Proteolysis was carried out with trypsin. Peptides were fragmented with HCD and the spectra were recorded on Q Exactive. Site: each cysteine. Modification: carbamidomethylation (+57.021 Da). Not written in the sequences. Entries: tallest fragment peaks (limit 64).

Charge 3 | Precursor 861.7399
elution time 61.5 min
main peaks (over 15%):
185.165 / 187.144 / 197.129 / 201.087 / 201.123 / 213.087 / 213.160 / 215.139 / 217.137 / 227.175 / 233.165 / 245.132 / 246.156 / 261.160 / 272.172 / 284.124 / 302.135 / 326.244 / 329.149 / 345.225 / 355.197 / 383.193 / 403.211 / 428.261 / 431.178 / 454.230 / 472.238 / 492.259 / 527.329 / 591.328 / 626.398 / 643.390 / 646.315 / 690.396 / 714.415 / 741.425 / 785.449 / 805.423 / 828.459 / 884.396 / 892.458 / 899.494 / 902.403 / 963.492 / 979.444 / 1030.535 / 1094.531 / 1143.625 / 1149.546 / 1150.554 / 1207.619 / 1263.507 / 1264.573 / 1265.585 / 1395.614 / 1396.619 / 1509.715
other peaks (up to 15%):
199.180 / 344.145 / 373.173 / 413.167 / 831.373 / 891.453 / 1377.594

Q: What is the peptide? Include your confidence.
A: AETVATEEAMDDIIMASDVVM[Oxidation]VAR [99%]

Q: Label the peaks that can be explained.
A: y8-CH4SO 828.459, y8 892.458, y10 1094.531, y9 963.492, y10-CH4SO 1030.535, b3-H2O 284.124, y9-CH4SO 899.494, y5 591.328, b3 302.135, b2 201.087, y7 805.423, y7-CH4SO 741.425, y5-CH4SO 527.329, y2 246.156, b4-H2O 383.193, b12 1263.507, y6 690.396, y6-CH4SO 626.398, y11 1207.619, y11-CH4SO 1143.625, y4 492.259, y3 345.225, y4-CH4SO 428.261, b5 472.238, b9-H2O 884.396, b9 902.403, b5-H2O 454.230, internal-ATEE 431.178, y7^2 403.211, b8 831.373, internal-ASDV 373.173, internal-DDI 344.145

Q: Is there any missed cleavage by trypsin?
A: Count: 0.

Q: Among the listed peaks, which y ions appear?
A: y2, y3, y4, y5, y6, y7, y8, y9, y10 and y11.